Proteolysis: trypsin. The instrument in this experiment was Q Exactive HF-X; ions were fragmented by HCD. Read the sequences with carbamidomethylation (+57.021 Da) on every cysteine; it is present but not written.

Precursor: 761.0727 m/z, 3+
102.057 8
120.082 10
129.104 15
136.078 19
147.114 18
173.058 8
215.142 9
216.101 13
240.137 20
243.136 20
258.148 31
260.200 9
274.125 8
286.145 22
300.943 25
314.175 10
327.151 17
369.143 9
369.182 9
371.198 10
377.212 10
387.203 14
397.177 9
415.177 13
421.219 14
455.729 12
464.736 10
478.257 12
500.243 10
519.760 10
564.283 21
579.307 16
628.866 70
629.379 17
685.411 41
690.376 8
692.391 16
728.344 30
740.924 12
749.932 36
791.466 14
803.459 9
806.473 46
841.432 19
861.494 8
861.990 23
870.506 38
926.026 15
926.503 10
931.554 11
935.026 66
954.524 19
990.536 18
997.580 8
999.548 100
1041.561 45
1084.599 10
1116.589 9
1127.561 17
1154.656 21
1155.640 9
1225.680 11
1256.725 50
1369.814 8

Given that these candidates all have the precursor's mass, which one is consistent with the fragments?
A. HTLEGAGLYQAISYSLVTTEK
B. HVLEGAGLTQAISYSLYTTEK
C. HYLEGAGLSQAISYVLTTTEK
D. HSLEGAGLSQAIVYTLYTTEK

Option C. Matched fragment ions of the b and y series: 2 for A, 5 for B, 14 for C and 2 for D.

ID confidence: very high
Peaks accounted for: 1041.561 y(9), 258.148 y(2)-H2O, 728.344 b(7), 564.283 b(11)++, 1154.656 y(10), 954.524 y(8), 841.432 b(8), 136.078 Y immonium, 147.114 y(1), 1127.561 b(11), 692.391 y(6), 579.307 y(5), 129.104 y(1)-H2O, 421.219 b(8)++, 791.466 y(7), 455.729 b(9)-H2O++, 478.257 y(4), 1225.680 y(11), 519.760 b(10)-H2O++, 371.198 LEGA internal, 464.736 b(9)++, 377.212 y(3), 102.057 E immonium